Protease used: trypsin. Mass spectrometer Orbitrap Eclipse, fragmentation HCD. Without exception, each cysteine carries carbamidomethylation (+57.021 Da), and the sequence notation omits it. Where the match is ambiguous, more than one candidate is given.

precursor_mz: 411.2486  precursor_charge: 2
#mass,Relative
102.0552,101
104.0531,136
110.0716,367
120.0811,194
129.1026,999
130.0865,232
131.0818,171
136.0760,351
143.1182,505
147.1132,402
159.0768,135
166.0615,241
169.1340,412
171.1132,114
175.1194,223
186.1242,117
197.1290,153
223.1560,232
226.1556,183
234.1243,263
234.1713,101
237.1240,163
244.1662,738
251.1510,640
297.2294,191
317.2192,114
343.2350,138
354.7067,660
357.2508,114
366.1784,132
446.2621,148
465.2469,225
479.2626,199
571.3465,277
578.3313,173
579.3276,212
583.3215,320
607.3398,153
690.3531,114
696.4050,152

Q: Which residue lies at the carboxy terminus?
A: K, that is, lysine.

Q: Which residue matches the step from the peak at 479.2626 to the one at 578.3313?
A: A gap of 99.0687 fits valine (V), residue mass 99.0684.

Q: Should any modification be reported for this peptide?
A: No modifications to list.

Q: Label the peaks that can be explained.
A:
- y1 +K, 147.11
- y2 +P, 244.17
- y3 +V, 343.24
- y5 +ID, 571.35
- y6^2 +H, 354.71
- b2 +LH, 251.15
- b4 +ID, 479.26
- b5 +V, 578.33
- y1-H2O, 129.10
- y1-NH3, 130.09
- y2-H2O, 226.16
- a2, 223.16
- internal HID, 366.18
- internal HIDV, 465.25
- imm H, 110.07

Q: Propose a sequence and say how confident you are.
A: LHIDVPK
Estimated confidence: 99%

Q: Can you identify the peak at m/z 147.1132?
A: The m/z 147.1132 peak is y1, meaning the last residue (K), charge 1+.

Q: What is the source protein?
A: Small ribosomal subunit protein uS10m (Mrps10, G3HR54), residues 50 to 56.

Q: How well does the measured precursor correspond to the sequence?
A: The error is +2.4 ppm, given a calculated m/z of 411.2476.

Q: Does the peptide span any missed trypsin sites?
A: No missed sites.